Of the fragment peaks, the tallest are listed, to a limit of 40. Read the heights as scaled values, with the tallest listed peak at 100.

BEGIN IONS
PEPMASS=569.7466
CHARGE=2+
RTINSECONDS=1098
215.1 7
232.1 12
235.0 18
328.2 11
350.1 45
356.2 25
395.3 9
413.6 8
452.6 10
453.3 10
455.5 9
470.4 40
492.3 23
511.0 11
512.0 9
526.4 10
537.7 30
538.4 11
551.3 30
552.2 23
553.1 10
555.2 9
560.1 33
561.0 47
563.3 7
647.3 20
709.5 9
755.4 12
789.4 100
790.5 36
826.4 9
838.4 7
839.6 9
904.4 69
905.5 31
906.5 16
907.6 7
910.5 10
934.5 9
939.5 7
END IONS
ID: SM(+15.99)DPEAGM(+15.99)LR
Confidence: high, 99%
Mods: oxidation on M2 and oxidation on M8
Chemical formula: C44H75N13O18S2
Calculated monoisotopic mass: 1137.4794 Da
Mass error: -0.7 ppm
Explained intensity: 51%
Fragment ions: b2 235.0; b3 350.1; y7^2 395.3; y4 492.3; y9^2 526.4; p-H2O^2 561.0; y5 563.3; b6 647.3; y7 789.4; y7+i 790.5; y8 904.4; y8+i 905.5

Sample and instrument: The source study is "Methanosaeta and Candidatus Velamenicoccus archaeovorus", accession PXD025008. Experimental condition: run type: fraction series; organism: Methanosaeta and Candidatus Velamenicoccus archaeovorus (enrichment culture); material: cells; medium: methanogenic medium with limonene as carbon source; extract: 10 000 S pellet (10kS cells); fraction: gel slice 01. The sample was digested using trypsin. Precursors were fragmented using CID; instrument: LTQ Orbitrap Velos. Expect fragment mass errors of up to 0.5 m/z.